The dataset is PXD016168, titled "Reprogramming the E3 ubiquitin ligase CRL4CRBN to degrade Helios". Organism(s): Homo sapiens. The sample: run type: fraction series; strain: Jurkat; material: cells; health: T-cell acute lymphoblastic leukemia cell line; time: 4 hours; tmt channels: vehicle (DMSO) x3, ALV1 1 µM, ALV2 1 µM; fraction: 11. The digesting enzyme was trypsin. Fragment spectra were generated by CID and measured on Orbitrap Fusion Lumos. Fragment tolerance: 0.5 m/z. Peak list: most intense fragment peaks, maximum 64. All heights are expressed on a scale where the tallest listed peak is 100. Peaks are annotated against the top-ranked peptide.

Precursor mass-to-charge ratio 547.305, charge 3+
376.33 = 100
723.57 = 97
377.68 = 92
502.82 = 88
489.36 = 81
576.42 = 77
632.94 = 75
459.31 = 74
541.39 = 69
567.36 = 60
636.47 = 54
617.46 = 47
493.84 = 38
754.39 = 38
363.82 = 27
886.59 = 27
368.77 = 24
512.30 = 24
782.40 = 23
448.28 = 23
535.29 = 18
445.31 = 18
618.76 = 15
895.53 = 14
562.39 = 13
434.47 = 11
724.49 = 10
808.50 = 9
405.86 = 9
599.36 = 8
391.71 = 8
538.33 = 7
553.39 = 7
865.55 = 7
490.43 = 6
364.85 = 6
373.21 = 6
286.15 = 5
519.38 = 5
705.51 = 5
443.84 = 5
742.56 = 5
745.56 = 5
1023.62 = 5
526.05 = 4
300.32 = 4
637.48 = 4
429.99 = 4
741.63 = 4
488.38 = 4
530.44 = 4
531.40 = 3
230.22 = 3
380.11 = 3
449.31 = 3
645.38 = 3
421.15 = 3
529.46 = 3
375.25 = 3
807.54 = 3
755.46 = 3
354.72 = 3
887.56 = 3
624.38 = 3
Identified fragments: y1 at 376.33; y2 at 489.36; y3 at 636.47; y4 at 723.57; y5 at 886.59; y5++ at 443.84; y6 at 1023.62; b2 at 530.44; b3 at 617.46; b4 at 754.39; b4++ at 377.68; b5++ at 459.31; b6++ at 502.82; b7++ at 576.42; b8++ at 632.94; y4-H2O at 705.51; b3-H2O at 599.36; b4-H2O++ at 368.77; b6-H2O++ at 493.84; b7-H2O++ at 567.36; y6++ or b2-H2O at 512.30; parent-H2O+++ at 541.39; y2 M+1 at 490.43; y3 M+1 at 637.48; y4 M+1 at 724.49; b4 M+1 at 755.46; y5 M+1 at 887.56
ID: [+229.1629]-NWSHYSFLK[+229.1629]
ID confidence: very strong
Formula: C73[13C]8H116N16[15N]2O18
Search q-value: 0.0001
Source protein: Phosphatidate cytidylyltransferase, mitochondrial (TAMM41, Q96BW9)
Residues: 69-77
Organism: Homo sapiens
Precursor neutral mass: 1638.893 Da